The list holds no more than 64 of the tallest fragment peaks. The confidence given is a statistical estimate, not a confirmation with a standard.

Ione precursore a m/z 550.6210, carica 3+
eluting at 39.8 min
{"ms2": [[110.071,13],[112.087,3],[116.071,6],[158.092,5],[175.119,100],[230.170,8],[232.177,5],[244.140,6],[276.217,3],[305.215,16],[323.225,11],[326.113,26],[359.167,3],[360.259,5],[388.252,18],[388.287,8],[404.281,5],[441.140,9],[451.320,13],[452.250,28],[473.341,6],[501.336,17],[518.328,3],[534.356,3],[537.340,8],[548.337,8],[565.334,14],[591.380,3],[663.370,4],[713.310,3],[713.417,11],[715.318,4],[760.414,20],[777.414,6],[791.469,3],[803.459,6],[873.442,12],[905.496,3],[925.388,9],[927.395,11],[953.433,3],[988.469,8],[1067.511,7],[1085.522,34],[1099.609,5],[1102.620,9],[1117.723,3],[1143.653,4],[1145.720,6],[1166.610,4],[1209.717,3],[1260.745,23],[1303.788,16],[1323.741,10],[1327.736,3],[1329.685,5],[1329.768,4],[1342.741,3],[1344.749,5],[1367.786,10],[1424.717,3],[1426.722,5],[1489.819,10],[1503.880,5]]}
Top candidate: (tmtpro)-M(ox)LPDK(tmtpro)DC(triox)R
Match confidence: 90%
Runners-up: -
Intensity explained: 58%
Backbone bonds with an ion: 7 of 7
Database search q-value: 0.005
Order taken from the database: none
Labelled peaks: {"imm(R-NH3)": 112.087, "y1-NH3": 158.092, "y1": 175.119, "intact tag": 305.215, "y2": 326.113, "y3": 441.140, "b1": 452.250, "b2-CH4SO": 501.336, "a2": 537.340, "internal-DK(tmtpro)": 548.337, "b2": 565.334, "b4-CH4SO": 713.417, "internal-PDK(tmtpro)D": 760.414, "b4": 777.414, "y4": 873.442, "y5": 988.469, "y6-H2O": 1067.511, "y6": 1085.522, "b5-CH4SO": 1145.720, "b5": 1209.717, "b6-CH4SO": 1260.745}

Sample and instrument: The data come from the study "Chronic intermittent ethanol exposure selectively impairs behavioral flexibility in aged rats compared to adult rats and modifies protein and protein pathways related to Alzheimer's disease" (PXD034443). Sample source (organism): Rattus norvegicus. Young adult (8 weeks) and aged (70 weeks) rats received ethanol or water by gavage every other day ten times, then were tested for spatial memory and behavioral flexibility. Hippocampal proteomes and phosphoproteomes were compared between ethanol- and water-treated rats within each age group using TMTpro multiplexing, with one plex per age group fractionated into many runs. Experimental condition: material: hippocampus; time: aged (70 weeks old at start); tmt mix: ethanol gavage and water gavage rats; fraction: 4. Enzymatic digestion was performed using trypsin. The mass spectrometer was Q Exactive HF.